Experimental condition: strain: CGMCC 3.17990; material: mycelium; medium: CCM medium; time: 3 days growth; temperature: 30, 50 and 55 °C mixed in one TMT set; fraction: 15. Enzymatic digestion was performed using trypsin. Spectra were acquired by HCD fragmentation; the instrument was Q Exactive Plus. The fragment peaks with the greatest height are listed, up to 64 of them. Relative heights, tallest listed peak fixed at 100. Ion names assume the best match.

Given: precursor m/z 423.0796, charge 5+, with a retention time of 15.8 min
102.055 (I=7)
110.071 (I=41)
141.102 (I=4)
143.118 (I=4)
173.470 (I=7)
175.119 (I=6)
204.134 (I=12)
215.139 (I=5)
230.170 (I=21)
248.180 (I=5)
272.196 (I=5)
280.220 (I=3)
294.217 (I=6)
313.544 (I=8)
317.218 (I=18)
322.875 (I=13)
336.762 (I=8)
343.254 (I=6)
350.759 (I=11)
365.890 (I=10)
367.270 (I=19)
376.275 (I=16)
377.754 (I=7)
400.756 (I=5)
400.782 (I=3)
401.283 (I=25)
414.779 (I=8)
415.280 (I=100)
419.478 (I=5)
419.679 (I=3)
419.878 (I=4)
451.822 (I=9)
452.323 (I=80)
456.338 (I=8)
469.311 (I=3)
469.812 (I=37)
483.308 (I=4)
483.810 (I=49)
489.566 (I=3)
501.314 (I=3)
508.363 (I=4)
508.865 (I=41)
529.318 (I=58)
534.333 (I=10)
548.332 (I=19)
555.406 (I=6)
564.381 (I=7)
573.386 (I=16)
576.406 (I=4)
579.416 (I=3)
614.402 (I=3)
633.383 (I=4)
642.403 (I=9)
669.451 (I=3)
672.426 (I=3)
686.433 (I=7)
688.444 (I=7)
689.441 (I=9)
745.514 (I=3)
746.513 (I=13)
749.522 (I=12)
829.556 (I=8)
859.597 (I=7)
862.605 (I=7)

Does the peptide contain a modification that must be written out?
Yes, report a TMT 6/10/11-plex tag on the N-terminus, a TMT 6/10/11-plex tag on K1, a TMT 6/10/11-plex tag on K9 and a TMT 6/10/11-plex tag on K10.

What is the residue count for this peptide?
It contains 10 residues.

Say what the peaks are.
376.275 is y1 +K[TMT6plex], 367.270 is y2^2 +K[TMT6plex], 452.323 is y4^2 +GI, 508.865 is y5^2 +L, 573.386 is y6^2 +E, 294.217 is b1^2 +[TMT6plex]-K[TMT6plex], 350.759 is b2^2 +L, 829.556 is b3 +E, 415.280 is b3^2, 483.810 is b4^2 +H, 322.875 is b4^3, 548.332 is b5^2 +E, 365.890 is b5^3, 633.383 is b7^2 +LG, 564.381 is y6-H2O^2, 419.478 is parent-H2O^5, 419.679 is parent-NH3^5, 102.055 is immonium E, 110.071 is immonium H, 230.170 is tag ion, 419.878 is parent-NH3^5 13C

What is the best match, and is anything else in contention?
1. [TMT6plex]-K[TMT6plex]LEHELGIK[TMT6plex]K[TMT6plex] (99%)

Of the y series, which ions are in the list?
y1, y2, y4, y5 and y6.

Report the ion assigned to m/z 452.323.
The ion at m/z 452.323 is y4^2, corresponding to the last 4 residues (GIKK), charge 2+.